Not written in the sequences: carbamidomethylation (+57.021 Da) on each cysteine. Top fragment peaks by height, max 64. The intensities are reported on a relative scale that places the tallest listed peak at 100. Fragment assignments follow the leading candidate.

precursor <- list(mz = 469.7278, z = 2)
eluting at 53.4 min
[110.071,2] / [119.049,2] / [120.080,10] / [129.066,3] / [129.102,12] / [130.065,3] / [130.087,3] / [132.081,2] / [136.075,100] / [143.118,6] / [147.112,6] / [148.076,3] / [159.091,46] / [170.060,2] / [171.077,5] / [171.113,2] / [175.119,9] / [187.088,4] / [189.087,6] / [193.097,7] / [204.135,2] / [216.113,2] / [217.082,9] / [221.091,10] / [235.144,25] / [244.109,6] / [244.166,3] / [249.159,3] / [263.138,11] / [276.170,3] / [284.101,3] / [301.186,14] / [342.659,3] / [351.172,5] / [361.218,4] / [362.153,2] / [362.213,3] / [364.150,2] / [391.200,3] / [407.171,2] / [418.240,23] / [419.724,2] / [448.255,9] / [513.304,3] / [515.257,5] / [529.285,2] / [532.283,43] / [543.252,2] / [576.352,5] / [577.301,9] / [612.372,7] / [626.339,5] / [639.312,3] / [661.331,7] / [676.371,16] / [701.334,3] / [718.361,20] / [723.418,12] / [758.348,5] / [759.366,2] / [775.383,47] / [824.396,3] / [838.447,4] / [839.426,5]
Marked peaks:
y1: 175.119
y3: 361.218
y4: 418.240
y5: 532.283
y6: 718.361
y7: 775.383
b2: 221.091
b3: 407.171
y5-NH3: 515.257
y6-NH3: 701.334
y6-NH3²⁺: 351.172
a2: 193.097
internal GW-CO: 216.113
internal GW: 244.109
Imm-Y: 136.075
Imm-W: 159.091
Matches: {"YGWNGSVR": "99%"}
Modifications: none | Calculated mass: 937.4406 Da | Mass error: +0.5 ppm | Share of listed intensity explained: 56% | Bonds covered: 6 of 7 | Precursor neutral mass: 937.441 Da | Order not fixed by the main ion series: S6-V7
Probably co-isolated: VYVSVM(ox)PK, charge 2, m/z 469.75; its peaks: y1 147.112, y2 244.166, b2 263.138, y3 391.200, y5 577.301, y6 676.371, y7 839.426

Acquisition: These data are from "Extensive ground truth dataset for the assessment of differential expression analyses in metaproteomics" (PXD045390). Proteolysis was carried out with trypsin. Instrument: Orbitrap Exploris 480; fragmentation: HCD.